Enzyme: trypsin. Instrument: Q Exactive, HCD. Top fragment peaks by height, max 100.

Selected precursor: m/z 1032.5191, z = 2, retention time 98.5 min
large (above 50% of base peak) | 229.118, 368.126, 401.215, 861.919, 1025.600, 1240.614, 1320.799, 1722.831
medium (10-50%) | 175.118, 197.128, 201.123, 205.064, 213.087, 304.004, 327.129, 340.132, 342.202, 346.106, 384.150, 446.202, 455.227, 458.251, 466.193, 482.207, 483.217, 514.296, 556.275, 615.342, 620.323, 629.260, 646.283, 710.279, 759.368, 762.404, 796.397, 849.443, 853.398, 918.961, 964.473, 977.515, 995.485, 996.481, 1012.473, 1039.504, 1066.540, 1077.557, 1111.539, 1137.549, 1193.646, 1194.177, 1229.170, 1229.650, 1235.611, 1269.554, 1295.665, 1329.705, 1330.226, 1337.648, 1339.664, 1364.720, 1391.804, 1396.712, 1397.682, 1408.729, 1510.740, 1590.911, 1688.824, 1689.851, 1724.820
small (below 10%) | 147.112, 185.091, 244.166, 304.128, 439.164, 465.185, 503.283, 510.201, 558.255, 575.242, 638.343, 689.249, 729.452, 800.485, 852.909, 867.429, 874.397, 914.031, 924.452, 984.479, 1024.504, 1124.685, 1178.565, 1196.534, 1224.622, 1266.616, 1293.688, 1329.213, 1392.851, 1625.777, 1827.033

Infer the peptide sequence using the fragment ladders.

Precursor at m/z 1032.5191 and 2+, hence neutral mass 2063.024 Da.

Stepping through the y ions from the C-terminus, beginning from water plus a proton (19.018):
y1 175.118: +156.100 = R
y3 401.215: +226.097 = a gap consistent with E + P
y4 514.296: +113.081 = L/I
y5 615.342: +101.046 = T
y6 762.404: +147.062 = F
y7 849.443: +87.039 = S
y8 964.473: +115.030 = D
y9 1077.557: +113.084 = L/I
y10 1240.614: +163.057 = Y
y 1396.712: +156.098 = a gap consistent with R, or G + V
y 1510.740: +114.028 = N
y 1625.777: +115.037 = D
y 1722.831: +97.054 = P
Last y -> MH+ (whole peptide): 341.20 = an open gap

Stepping through the b ions from the N-terminus, beginning from a proton (1.007):
b2 229.118: +228.111 = a gap consistent with D + L/I, or E + V, or M + P
b3 342.202: +113.084 = L/I

Reading, N- to C-terminus: [gap 228.111]LPDN[gap 156.098]YLDSFTL[gap 226.097]R (unresolved stretches are given as masses). Any L could be I.

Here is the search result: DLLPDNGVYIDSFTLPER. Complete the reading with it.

228.111 Da is DL, whose residues add up to 228.111.
156.098 Da is GV, whose residues add up to 156.090.
226.097 Da is PE, whose residues add up to 226.095.
Calculated mass 2063.021 Da; observed 2063.024 Da.

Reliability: secure, 99%
Matched peaks: 175.12: y1, 201.12: a2, 229.12: b2, 327.13: int. PDN, 342.20: b3, 384.15: int. PDNG, 401.22: y3, 483.22: int. PDNGV, 514.30: y4, 615.34: y5, 646.28: int. PDNGVY, 762.40: y6, 849.44: y7, 852.91: y15-H2O 2+, 853.40: y15-NH3 2+, 861.92: y15 2+, 964.47: y8, 1077.56: y9, 1240.61: y10, 1396.71: y12, 1510.74: y13, 1625.78: y14, 1722.83: y15